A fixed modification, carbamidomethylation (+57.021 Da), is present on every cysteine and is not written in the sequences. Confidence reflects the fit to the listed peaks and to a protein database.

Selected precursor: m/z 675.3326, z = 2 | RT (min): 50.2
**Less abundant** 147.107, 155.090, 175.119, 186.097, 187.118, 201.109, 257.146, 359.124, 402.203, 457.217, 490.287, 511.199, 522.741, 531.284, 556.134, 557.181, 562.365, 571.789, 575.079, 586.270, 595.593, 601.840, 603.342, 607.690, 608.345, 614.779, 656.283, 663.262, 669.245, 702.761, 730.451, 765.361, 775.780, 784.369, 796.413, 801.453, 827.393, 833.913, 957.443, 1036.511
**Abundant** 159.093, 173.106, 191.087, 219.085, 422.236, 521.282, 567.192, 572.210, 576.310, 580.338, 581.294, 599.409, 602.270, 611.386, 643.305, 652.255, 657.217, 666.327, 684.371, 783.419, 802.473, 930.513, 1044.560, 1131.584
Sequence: M(+15.99)ASNFVYVFQK [high]
Molecular formula: C63H92N14O17S | Calculated monoisotopic mass: 1348.6486 Da | Mass error: +1.5 ppm | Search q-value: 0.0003 | Neutral mass: 1348.651 Da | Order not shown by the fragments: M1-A2, F5-V6, Y7-V8, F9-K11
Peak assignments:
191.09 → a(2)
422.24 → y(3)
666.33 → p-H2O++
684.37 → y(5)
765.36 → b(7)-CH4SO
930.51 → y(7)
1044.56 → y(8)
1131.58 → y(9)

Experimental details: This sample is of Toxoplasma gondii ME49 origin. Experimental condition: extract: streptavidin enrichment of biotinylated proteins, in-gel tryptic digest. Proteolytic enzyme: trypsin.